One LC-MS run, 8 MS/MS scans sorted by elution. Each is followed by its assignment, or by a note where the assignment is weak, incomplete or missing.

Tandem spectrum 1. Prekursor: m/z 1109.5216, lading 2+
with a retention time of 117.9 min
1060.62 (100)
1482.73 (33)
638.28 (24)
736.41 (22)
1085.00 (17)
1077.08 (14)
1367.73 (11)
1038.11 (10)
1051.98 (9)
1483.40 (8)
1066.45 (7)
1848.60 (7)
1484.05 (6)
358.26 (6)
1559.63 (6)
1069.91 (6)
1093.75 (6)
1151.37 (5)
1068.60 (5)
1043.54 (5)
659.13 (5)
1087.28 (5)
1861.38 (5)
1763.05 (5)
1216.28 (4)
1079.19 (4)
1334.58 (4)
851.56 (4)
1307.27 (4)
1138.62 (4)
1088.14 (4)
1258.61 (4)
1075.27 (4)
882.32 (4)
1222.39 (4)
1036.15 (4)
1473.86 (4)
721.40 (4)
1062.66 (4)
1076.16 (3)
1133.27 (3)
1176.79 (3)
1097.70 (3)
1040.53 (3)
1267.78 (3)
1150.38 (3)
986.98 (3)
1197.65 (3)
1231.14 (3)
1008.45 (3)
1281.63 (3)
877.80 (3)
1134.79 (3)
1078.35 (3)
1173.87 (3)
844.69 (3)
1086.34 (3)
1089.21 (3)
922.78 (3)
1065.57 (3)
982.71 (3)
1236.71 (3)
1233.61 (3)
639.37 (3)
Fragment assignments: 358.26 b1, 638.28 y6-H3PO4, 736.41 y6, 1040.53 a8, 1060.62 precursor-H3PO4^2, 1068.60 b8, 1236.71 y12-H3PO4, 1334.58 y12, 1367.73 b11, 1482.73 b12, 1559.63 y14
Matches: {"[TMT6plex]-QPGFPQPSPSDDPSLS[Phospho]PR": "good", "[TMT6plex]-QPGFPQPSPSDDPS[Phospho]LSPR": "speculative"}
Too few site-determining ions to place the modification firmly.
Calculated mass: 2217.0306 Da
Mass error: -0.9 ppm
Backbone bonds with an ion: 6 of 17
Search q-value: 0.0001

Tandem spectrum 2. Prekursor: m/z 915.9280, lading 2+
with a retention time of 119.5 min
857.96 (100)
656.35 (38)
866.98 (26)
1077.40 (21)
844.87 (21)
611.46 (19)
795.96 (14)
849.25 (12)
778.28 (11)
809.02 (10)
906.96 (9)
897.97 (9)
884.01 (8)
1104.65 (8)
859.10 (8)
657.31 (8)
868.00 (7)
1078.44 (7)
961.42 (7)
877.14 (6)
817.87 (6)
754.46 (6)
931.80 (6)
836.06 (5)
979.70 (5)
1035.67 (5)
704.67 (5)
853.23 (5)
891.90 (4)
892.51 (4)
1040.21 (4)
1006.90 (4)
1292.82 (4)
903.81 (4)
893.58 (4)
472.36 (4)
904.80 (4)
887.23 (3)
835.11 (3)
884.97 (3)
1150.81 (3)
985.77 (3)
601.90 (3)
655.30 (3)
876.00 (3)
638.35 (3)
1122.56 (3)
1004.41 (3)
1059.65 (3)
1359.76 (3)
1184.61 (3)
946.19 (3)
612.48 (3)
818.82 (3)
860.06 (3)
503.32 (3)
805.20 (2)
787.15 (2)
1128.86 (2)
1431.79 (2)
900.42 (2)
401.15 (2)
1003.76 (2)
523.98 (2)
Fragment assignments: 401.15 y3, 472.36 b2, 611.46 y5, 612.48 y5+i, 656.35 b4-H3PO4, 657.31 b4-H3PO4+i, 754.46 b4, 778.28 y6, 866.98 precursor-H3PO4^2, 906.96 precursor-H2O^2, 979.70 y9-H3PO4, 1077.40 y9, 1078.44 y9+i, 1122.56 b8-H3PO4
Matches: {"[TMT6plex]-LETT[Phospho]PTTS[Phospho]PLPER": "fair", "[TMT6plex]-LET[Phospho]TPTTS[Phospho]PLPER": "speculative", "[TMT6plex]-LETT[Phospho]PTT[Phospho]SPLPER": "speculative"}
Too few site-determining ions to place the modification firmly.

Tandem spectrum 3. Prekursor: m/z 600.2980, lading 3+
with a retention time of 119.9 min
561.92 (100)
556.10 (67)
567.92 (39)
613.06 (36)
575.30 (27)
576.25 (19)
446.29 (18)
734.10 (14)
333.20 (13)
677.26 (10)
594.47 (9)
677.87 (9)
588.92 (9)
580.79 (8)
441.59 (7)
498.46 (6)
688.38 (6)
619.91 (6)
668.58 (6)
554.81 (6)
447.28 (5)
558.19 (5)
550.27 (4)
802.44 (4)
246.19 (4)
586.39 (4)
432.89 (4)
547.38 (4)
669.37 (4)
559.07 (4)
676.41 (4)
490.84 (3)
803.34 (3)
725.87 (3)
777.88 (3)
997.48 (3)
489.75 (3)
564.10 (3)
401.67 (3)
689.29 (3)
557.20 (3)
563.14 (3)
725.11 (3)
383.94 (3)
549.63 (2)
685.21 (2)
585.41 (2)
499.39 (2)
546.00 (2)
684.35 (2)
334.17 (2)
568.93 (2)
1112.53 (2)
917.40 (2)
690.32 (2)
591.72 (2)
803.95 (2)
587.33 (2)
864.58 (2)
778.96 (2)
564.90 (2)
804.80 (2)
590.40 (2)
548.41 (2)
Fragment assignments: 246.19 y2, 333.20 y3, 401.67 y7^2, 446.29 y4, 447.28 y4+i, 556.10 b8^2, 567.92 precursor-H3PO4^3, 575.30 y5, 586.39 b4-H3PO4, 587.33 b4-H3PO4+i, 594.47 precursor-H2O^3, 613.06 b9^2, 677.26 b10^2, 684.35 b4, 688.38 y6, 689.29 y6+i, 734.10 b11^2, 802.44 y7, 997.48 b7
Matches: {"[TMT6plex]-SLSS[Phospho]PTDNLELSAR": "fair", "[TMT6plex]-SLS[Phospho]SPTDNLELSAR": "speculative", "[TMT6plex]-S[Phospho]LSSPTDNLELSAR": "speculative"}
Too few site-determining ions to place the modification firmly.

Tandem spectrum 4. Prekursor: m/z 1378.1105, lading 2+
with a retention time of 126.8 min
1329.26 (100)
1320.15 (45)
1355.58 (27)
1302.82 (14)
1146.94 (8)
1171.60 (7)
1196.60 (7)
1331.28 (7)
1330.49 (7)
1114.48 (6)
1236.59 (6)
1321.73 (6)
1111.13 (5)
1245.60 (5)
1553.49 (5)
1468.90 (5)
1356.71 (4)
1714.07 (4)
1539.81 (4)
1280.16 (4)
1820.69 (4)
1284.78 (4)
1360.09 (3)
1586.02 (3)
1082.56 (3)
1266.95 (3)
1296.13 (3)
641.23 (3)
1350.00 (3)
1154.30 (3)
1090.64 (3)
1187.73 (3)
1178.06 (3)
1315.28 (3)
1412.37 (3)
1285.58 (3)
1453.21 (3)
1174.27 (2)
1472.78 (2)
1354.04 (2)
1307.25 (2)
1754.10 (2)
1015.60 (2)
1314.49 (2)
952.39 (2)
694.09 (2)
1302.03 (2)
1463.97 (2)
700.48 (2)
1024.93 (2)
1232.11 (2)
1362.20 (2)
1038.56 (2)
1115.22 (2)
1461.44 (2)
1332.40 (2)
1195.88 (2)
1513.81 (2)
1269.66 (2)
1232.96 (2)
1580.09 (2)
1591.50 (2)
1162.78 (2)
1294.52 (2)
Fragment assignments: 1114.48 y10, 1146.94 b21-H3PO4^2, 1171.60 y11, 1269.66 b10-H2O, 1302.82 b11-H3PO4, 1329.26 precursor-H3PO4^2, 1355.58 y13, 1356.71 y13+i, 1468.90 y14
Matches: {"[TMT6plex]-TLS[Phospho]QSSESGTLPSGPPGHTMEVSC[Carbamidomethyl]": "speculative", "[TMT6plex]-TLSQS[Phospho]SESGTLPSGPPGHTMEVSC[Carbamidomethyl]": "speculative", "[TMT6plex]-TLSQSS[Phospho]ESGTLPSGPPGHTMEVSC[Carbamidomethyl]": "speculative", "[TMT6plex]-T[Phospho]LSQSSESGTLPSGPPGHTMEVSC[Carbamidomethyl]": "speculative"}
Too few site-determining ions to place the modification firmly.

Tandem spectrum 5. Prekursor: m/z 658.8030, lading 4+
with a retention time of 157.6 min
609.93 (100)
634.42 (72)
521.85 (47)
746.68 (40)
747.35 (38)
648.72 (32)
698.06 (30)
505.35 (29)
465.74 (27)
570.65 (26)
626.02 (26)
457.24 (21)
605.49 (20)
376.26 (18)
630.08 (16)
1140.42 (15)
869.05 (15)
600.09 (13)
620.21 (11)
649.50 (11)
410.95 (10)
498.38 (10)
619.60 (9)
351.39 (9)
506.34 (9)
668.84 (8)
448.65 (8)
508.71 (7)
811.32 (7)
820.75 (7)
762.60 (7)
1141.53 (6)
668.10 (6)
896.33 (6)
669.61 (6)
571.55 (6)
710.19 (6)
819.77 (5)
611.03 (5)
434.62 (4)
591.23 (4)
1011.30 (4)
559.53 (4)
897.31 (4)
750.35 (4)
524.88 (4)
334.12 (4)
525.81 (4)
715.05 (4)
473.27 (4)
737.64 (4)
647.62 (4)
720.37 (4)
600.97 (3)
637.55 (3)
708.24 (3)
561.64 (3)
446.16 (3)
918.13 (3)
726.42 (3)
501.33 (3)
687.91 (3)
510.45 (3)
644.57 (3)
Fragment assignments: 351.39 y4^2, 376.26 y1, 473.27 a3, 501.33 b3, 505.35 y2, 506.34 y2+i, 570.65 b9-H3PO4^2 or b8^2, 600.09 y9-H3PO4^2 or y8^2, 620.21 b10-H3PO4^2, 634.42 precursor-H3PO4^4, 648.72 y9^2, 668.84 b10^2 or b11-H3PO4^2, 698.06 y11-H3PO4^2 or y10^2, 746.68 y11^2, 762.60 y12-H3PO4^2, 811.32 y12^2, 869.05 y13^2, 896.33 b6, 897.31 b6+i, 1011.30 b7, 1140.42 b8, 1141.53 b8+i
Matches: {"[TMT6plex]-ASLS[Phospho]PMDEPVPDSES[Phospho]PVEK[TMT6plex]": "good", "[TMT6plex]-ASLS[Phospho]PMDEPVPDS[Phospho]ESPVEK[TMT6plex]": "speculative"}
Too few site-determining ions to place the modification firmly.
Calculated mass: 2631.1834 Da
Mass error: -0.2 ppm
Backbone bonds with an ion: 8 of 18
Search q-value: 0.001

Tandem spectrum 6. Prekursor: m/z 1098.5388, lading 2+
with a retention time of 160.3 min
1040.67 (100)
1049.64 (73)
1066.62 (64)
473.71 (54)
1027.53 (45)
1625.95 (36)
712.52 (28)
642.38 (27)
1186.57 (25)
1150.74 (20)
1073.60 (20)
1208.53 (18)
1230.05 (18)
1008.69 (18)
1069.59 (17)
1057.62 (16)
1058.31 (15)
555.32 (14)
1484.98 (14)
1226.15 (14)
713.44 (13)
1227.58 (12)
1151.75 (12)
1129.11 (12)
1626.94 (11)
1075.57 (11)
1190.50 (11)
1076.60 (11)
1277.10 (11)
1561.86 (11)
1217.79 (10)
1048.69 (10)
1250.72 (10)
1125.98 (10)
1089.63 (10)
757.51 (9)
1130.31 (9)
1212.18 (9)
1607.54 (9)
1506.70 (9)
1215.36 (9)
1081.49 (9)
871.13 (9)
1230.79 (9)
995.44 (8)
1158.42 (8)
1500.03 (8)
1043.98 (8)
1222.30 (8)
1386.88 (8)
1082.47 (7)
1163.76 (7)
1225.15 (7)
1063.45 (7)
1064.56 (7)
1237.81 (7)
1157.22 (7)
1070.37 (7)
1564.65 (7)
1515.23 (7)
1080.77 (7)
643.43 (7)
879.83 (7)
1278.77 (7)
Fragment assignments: 473.71 y2, 712.52 b4, 713.44 b4+i, 1049.64 precursor-H3PO4^2, 1089.63 precursor-H2O^2, 1227.58 b9, 1386.88 y11-H3PO4, 1484.98 y11, 1625.95 b13-H3PO4, 1626.94 b13-H3PO4+i
Matches: {"[TMT6plex]-GM[Oxidation]YDGPVFDLTTT[Phospho]PK[TMT6plex]": "speculative", "[TMT6plex]-GM[Oxidation]YDGPVFDLT[Phospho]TTPK[TMT6plex]": "speculative", "[TMT6plex]-GM[Oxidation]YDGPVFDLTT[Phospho]TPK[TMT6plex]": "speculative"}
Too few site-determining ions to place the modification firmly.

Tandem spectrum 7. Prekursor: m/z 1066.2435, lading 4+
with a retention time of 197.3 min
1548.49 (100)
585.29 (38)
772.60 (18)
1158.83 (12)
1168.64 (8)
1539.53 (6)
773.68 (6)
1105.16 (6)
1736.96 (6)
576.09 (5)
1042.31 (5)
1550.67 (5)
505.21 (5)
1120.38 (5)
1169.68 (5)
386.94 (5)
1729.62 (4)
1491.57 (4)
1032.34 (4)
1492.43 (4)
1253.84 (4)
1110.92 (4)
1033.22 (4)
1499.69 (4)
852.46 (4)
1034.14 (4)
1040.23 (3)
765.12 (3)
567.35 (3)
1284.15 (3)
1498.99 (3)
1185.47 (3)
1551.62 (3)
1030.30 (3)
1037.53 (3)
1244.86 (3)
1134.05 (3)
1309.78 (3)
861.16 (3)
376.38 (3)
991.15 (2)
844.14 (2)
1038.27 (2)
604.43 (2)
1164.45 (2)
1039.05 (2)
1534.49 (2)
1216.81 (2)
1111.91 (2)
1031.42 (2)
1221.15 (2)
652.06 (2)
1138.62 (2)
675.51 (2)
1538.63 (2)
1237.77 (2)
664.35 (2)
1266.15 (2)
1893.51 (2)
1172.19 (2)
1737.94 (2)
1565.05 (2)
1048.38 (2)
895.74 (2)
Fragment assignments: 376.38 y1, 386.94 y5^2, 505.21 y2, 585.29 y9^2 or b9-H2O^2, 604.43 y3, 675.51 y4, 772.60 y5, 773.68 y5+i, 1168.64 y9, 1169.68 y9+i, 1498.99 b26-H3PO4^2
Matches: {"[TMT6plex]-GHDLS[Phospho]PLASDILTNTSGS[Phospho]MDEGDDYLPPTTPAVEK[TMT6plex]": "speculative", "[TMT6plex]-GHDLS[Phospho]PLASDILTNTS[Phospho]GSMDEGDDYLPPTTPAVEK[TMT6plex]": "speculative", "[TMT6plex]-GHDLS[Phospho]PLASDILT[Phospho]NTSGSMDEGDDYLPPTTPAVEK[TMT6plex]": "speculative", "[TMT6plex]-GHDLS[Phospho]PLASDILTNT[Phospho]SGSMDEGDDYLPPTTPAVEK[TMT6plex]": "speculative"}
Too few site-determining ions to place the modification firmly.

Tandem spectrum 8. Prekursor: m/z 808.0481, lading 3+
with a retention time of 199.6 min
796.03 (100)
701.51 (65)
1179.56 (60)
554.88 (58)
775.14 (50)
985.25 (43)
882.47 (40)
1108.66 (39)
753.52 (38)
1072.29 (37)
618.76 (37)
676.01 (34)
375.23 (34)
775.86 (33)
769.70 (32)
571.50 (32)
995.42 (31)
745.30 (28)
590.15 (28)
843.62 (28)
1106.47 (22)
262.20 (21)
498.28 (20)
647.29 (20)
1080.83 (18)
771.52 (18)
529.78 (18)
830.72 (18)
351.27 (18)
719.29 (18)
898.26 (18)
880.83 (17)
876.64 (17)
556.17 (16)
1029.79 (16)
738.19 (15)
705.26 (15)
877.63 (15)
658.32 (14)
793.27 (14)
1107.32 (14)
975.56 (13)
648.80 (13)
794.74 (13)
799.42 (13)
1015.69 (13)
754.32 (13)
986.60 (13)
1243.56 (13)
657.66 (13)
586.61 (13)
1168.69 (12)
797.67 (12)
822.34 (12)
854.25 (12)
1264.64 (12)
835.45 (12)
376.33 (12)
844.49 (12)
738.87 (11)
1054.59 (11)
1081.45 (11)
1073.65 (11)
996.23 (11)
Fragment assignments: 262.20 y2, 375.23 y3, 376.33 y3+i, 571.50 y5, 618.76 b10^2, 647.29 b11^2, 657.66 y13^2, 676.01 b12^2, 719.29 b13^2, 738.19 y6, 753.52 b5, 754.32 b5+i, 775.14 precursor-H3PO4^3, 835.45 y16^2, 882.47 b6, 898.26 y7, 985.25 y19^2 or y8, 995.42 b7, 996.23 b7+i, 1015.69 b18-H2O^2, 1072.29 y9 or b19-H2O^2, 1108.66 b8, 1179.56 b9, 1243.56 y12
Matches: {"[TMT6plex]-S[Phospho]GSIVELLAGGGSSC[Carbamidomethyl]S[Phospho]PVLSR": "fair", "[TMT6plex]-SGS[Phospho]IVELLAGGGSSC[Carbamidomethyl]S[Phospho]PVLSR": "speculative"}
Too few site-determining ions to place the modification firmly.

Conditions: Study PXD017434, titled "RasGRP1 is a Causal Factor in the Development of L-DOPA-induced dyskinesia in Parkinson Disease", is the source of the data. Taxonomy: Mus musculus. Striatum lysed in RIPA, acetone precipitated, reduced/alkylated, trypsin digested, TMT labelled and pooled; phosphopeptides enriched with Fe-NTA; nanoLC on PepMap C18 (240 min gradient), Orbitrap Fusion SPS-MS3. Recorded for this sample: material: striatum; treatment: L-DOPA; extract: phosphopeptide enrichment (Fe-NTA). Enzyme used for proteolysis: trypsin. The instrument was Orbitrap Fusion, and the fragmentation method was CID. Fragment tolerance: 0.5 m/z.